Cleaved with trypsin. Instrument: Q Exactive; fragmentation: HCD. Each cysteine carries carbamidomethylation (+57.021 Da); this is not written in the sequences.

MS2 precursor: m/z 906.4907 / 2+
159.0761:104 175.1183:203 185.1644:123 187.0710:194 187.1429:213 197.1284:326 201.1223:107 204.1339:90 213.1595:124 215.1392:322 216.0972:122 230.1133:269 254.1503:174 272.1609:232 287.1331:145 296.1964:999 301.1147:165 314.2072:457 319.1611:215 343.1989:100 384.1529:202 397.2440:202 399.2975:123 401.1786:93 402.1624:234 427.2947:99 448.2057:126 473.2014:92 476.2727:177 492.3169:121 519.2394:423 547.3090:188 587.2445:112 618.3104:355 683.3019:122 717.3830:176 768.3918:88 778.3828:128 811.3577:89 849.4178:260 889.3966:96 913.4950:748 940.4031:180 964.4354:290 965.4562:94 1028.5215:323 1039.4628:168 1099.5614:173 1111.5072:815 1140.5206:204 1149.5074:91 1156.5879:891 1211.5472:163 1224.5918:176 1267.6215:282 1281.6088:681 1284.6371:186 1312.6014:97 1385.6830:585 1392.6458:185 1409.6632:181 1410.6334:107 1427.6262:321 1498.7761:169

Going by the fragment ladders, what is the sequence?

Precursor: m/z 906.4907; charge: 2+; neutral mass: 1810.967 Da.

y ions read from the C-terminal end; the starting point is water plus a proton (19.018):
y2 204.1339: +185.1161 = possibly G + K (order not shown)
y3 319.1611: +115.0272 = D
y4 448.2057: +129.0446 = E
y5 519.2394: +71.0337 = A
y6 618.3104: +99.0710 = V
y7 717.3830: +99.0726 = V
y9 913.4950: +196.1120 = possibly P + V (order not shown)
y10 1028.5215: +115.0265 = D
y11 1099.5614: +71.0399 = A
y12 1156.5879: +57.0265 = G
y13 1284.6371: +128.0492 = Q
y14 1385.6830: +101.0459 = T
y15 1498.7761: +113.0931 = L/I
Step from the final y ion to the whole peptide (MH+): 313.20 = a gap (residues unknown)

Stepping through the b ions from the N-terminus, beginning from a proton (1.007):
b2 215.1392: +214.1319 = possibly L/I + T (order not shown)
b3 314.2072: +99.0680 = V
b4 427.2947: +113.0875 = L/I

These singly charged ions give only part of the sequence: [214.1319 Da]VLTQGAD[196.1120 Da]VVAED[185.1161 Da]. Read L as L or I.

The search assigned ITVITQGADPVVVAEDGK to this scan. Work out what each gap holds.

IT accounts for the 214.1319 gap (calc. 214.132).
PV accounts for the 196.1120 gap (calc. 196.121).
GK accounts for the 185.1161 gap (calc. 185.116).
Total: 1810.968 Da calculated, 1810.967 Da from the precursor.

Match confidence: 0.99
Fragment ions: 159.0761 (internal AD-CO); 185.1644 (internal VI-CO); 187.0710 (internal AD); 187.1429 (a2); 197.1284 (b2-H2O); 201.1223 (internal TV); 204.1339 (y2); 213.1595 (internal VI); 215.1392 (b2); 230.1133 (internal TQ); 287.1331 (internal TQG); 296.1964 (b3-H2O); 314.2072 (b3); 319.1611 (y3); 343.1989 (internal ITQ); 399.2975 (a4); 427.2947 (b4); 448.2057 (y4); 519.2394 (y5); 618.3104 (y6); 717.3830 (y7); 913.4950 (y9); 1028.5215 (y10); 1099.5614 (y11); 1156.5879 (y12); 1267.6215 (y13-NH3); 1284.6371 (y13); 1385.6830 (y14); 1498.7761 (y15)